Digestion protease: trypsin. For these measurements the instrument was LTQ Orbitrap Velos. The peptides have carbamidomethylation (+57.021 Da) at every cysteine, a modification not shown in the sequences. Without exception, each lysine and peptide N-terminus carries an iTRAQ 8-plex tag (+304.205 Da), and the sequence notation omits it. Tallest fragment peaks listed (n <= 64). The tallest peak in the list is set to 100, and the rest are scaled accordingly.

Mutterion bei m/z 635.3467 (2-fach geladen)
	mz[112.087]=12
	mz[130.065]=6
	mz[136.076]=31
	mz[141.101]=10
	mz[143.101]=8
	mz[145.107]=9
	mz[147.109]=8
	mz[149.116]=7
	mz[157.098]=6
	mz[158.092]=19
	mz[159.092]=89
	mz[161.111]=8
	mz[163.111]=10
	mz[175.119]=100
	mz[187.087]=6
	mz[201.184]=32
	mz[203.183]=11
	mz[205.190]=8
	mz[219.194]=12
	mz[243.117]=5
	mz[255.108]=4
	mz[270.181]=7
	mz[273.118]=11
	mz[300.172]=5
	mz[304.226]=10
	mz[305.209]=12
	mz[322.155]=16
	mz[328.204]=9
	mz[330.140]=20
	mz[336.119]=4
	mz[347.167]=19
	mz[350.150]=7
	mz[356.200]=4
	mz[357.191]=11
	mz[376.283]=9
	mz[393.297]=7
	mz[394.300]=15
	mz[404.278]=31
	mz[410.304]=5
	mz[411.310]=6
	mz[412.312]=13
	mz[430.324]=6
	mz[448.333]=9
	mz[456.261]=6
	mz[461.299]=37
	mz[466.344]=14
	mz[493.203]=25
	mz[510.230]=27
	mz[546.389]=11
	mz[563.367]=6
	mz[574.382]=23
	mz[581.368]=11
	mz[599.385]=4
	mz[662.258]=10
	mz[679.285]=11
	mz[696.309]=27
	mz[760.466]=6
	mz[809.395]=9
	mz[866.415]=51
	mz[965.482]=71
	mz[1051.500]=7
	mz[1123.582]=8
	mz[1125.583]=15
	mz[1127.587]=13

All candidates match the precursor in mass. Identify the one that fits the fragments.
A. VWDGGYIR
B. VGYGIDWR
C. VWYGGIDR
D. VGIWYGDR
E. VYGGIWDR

D

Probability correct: 99%
Matched peaks: 175.119 is y1, 347.167 is y3, 510.230 is y4, 696.309 is y5, 809.395 is y6, 866.415 is y7, 404.278 is b1, 461.299 is b2, 574.382 is b3, 760.466 is b4, 158.092 is y1-NH3, 273.118 is y2-NH3, 330.140 is y3-NH3, 493.203 is y4-NH3, 679.285 is y5-NH3, 376.283 is a1, 546.389 is a3, 300.172 is int. IW, 322.155 is int. WY-CO, 336.119 is int. YGD, 350.150 is int. WY, 357.191 is int. GIW, 112.087 is immonium R-NH3, 136.076 is immonium Y, 159.092 is immonium W